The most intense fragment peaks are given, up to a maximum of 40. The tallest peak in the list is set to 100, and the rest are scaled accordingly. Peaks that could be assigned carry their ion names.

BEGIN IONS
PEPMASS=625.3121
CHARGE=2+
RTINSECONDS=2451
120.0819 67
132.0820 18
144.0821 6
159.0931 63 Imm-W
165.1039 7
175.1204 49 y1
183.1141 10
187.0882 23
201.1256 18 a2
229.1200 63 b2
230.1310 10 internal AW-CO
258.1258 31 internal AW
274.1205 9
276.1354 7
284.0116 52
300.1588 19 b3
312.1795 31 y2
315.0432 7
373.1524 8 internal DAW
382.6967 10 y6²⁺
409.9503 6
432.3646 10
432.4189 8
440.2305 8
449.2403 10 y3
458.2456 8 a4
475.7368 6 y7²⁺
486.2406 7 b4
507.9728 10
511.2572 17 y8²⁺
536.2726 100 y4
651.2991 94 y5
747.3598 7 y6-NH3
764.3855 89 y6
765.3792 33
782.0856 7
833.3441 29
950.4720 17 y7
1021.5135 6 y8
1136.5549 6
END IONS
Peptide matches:
- LDAWLDSHHR (0.99)
Mods: none | Molecular formula: C55H80N18O16 | Protein's organism: Homo sapiens | Observed mass: 1248.610 Da | Order taken from the database: L1-D2

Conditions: The sample material stems from Homo sapiens. Spectra were acquired by HCD fragmentation.